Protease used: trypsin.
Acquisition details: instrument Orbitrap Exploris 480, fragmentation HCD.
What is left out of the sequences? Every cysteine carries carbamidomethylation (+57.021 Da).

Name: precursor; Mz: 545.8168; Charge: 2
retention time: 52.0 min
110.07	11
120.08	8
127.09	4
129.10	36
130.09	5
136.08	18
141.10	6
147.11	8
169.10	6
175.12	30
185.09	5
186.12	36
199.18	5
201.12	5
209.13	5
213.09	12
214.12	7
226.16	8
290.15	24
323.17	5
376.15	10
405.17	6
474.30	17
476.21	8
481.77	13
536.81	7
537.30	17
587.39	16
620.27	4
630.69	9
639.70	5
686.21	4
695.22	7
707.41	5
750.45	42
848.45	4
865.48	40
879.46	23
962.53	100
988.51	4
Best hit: KPDYISLVR
Posterior probability: 0.99
PTMs: none
Precursor mass error: +0.7 ppm
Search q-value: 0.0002
Explained peaks: 175.12 (y1+), 474.30 (y4+), 587.39 (y5+), 750.45 (y6+), 865.48 (y7+), 962.53 (y8+), 481.77 (y8++), 226.16 (b2+), 848.45 (y7-NH3+), 209.13 (b2-NH3+), 323.17 (b3-H2O+), 536.81 (prec-H2O++), 537.30 (prec-NH3++), 185.09 (internal PD-CO), 201.12 (internal IS), 213.09 (internal PD), 376.15 (internal PDY), 136.08 (Imm-Y)